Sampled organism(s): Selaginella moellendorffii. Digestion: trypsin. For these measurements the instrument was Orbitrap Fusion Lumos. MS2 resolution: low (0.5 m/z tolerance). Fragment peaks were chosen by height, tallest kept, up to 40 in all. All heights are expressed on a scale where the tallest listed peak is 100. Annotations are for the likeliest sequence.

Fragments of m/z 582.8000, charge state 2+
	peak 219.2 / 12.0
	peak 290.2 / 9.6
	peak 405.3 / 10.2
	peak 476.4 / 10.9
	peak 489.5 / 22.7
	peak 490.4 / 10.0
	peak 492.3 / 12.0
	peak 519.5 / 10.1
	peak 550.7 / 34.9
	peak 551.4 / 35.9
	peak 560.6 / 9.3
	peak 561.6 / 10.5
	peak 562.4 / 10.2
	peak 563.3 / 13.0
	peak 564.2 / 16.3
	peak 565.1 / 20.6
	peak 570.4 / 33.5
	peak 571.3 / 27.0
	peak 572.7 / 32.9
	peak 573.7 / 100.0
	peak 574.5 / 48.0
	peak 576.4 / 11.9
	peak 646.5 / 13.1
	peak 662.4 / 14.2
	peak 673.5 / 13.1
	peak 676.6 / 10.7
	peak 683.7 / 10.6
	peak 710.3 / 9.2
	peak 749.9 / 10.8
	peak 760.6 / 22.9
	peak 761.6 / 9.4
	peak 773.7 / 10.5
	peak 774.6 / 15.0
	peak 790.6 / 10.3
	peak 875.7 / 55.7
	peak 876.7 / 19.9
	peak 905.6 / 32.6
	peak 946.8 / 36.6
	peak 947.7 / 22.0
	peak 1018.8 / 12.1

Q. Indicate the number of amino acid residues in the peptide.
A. Number of residues: 12.

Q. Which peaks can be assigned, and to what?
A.
489.5 → y5
673.5 → y7
760.6 → y8
875.7 → y9
946.8 → y10
219.2 → b2
290.2 → b3
405.3 → b4
492.3 → b5
563.3 → b6
676.6 → b7
1018.8 → b11
573.7 → precursor-H2O++
490.4 → y5 iso1
761.6 → y8 iso1
876.7 → y9 iso1
947.7 → y10 iso1

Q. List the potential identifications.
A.
  M(+15.99)AADSALSGVVK	secure

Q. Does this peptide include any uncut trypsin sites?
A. None present.

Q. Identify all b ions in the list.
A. b2, b3, b4, b5, b6, b7 and b11.

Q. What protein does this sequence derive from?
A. isoleucine--tRNA ligase (SELMODRAFT_269269, D8SVT8), residues 1030 to 1041; it is shared, with other genes numbering 1.